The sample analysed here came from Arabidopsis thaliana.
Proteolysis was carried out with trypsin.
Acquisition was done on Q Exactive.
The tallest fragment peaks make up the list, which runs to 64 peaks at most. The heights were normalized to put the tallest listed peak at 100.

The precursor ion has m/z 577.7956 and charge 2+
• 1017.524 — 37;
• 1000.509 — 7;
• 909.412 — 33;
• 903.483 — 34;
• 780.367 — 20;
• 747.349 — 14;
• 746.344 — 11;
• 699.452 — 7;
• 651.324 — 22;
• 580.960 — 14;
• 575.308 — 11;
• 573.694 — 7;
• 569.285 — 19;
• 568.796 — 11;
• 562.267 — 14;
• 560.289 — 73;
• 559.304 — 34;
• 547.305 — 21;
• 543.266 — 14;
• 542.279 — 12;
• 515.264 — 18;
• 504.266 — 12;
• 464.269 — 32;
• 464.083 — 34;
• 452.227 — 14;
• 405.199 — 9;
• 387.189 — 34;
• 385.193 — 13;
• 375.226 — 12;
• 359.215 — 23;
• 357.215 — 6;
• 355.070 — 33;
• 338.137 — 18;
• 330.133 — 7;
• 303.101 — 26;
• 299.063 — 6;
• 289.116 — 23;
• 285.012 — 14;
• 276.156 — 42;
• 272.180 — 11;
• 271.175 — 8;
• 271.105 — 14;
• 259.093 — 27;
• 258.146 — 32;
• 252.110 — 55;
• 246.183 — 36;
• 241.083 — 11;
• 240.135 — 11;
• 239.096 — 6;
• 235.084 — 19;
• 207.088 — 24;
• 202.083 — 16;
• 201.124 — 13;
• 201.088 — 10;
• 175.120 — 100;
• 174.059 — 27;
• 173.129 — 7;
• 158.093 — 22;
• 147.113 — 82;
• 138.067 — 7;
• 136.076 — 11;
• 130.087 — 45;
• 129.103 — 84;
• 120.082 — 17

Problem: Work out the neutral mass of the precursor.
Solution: Mass (neutral) 1153.577 Da, computed as (m/z − 1.00728) × 2.

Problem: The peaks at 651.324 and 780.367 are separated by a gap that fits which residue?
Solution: A gap of 129.043 fits glutamate (E), residue mass 129.043.

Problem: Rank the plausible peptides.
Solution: HNSIQAEEVK
Confidence: 0.99

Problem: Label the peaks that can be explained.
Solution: 147.11 y1, 246.18 y2, 375.23 y3, 504.27 y4, 575.31 y5, 903.48 y8, 1017.52 y9, 252.11 b2, 452.23 b4, 651.32 b6, 780.37 b7, 909.41 b8, 129.10 y1-H2O, 130.09 y1-NH3, 357.22 y3-H2O, 1000.51 y9-NH3, 235.08 b2-NH3, 568.80 precursor-H2O 2+, 569.29 precursor-NH3 2+, 330.13 AEE internal

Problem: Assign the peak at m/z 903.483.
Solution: Ion: y8. m/z: 903.483. Corresponds to the last 8 residues (SIQAEEVK), charge 1+.

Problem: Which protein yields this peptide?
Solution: Uncharacterized protein At3g49140 (At3g49140, Q0WMN5), residues 433 to 442 (shared; other genes: 3).